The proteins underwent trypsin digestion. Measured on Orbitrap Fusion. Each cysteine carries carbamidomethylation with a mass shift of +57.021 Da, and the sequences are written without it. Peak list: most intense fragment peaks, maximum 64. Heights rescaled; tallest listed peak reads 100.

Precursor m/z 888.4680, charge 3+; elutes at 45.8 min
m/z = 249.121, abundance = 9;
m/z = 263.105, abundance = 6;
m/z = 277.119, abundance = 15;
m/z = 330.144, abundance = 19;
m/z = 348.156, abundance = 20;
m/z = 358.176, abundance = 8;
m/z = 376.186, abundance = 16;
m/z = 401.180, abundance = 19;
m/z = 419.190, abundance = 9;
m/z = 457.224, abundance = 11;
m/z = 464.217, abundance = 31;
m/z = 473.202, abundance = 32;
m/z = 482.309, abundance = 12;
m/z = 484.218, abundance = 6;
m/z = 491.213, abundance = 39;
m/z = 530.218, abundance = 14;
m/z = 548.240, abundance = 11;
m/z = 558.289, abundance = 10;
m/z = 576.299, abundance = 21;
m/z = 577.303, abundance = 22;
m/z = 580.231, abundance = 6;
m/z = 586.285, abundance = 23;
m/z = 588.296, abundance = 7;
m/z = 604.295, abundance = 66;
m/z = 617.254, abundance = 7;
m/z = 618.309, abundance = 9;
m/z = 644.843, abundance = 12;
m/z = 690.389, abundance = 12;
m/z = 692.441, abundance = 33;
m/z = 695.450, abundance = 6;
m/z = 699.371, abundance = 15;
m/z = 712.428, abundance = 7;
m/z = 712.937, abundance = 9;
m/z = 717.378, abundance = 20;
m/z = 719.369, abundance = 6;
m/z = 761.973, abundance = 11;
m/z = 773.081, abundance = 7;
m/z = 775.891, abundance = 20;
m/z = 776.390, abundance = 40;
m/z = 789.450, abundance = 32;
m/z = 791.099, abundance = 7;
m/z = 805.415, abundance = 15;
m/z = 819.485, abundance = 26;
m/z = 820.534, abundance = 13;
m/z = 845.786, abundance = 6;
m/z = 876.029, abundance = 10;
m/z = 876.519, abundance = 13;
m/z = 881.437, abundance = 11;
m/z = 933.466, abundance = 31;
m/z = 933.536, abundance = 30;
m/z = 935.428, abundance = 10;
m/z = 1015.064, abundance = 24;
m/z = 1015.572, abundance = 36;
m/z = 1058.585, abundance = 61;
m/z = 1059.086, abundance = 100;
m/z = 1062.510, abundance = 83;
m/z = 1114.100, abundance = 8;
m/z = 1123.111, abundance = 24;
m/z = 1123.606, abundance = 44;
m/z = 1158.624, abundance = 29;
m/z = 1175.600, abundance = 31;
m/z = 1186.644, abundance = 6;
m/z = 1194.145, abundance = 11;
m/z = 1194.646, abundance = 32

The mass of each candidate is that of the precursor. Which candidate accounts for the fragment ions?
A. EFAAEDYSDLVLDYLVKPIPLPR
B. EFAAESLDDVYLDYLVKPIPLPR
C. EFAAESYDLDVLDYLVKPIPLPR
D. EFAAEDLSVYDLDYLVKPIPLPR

Answer: C (EFAAESYDLDVLDYLVKPIPLPR). Matched b and y ion counts: 14 for A, 13 for B, 17 for C and 12 for D.

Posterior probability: 0.99
Interpreted peaks: 249.12 = a2+; 277.12 = b2+; 330.14 = b3-H2O+; 348.16 = b3+; 401.18 = b4-H2O+; 419.19 = b4+; 482.31 = y4+; 530.22 = b5-H2O+; 548.24 = b5+; 617.25 = b6-H2O+; 692.44 = y6+; 712.43 = y12++; 761.97 = y13++; 819.49 = y14++; 820.53 = y7+; 876.03 = y15++; 933.54 = y16++; 1015.06 = y17++; 1015.57 = y17++ isotope; 1058.59 = y18++; 1059.09 = y18++ isotope; 1114.10 = y19-H2O++; 1123.11 = y19++; 1123.61 = y19++ isotope; 1158.62 = y20++; 1194.15 = y21++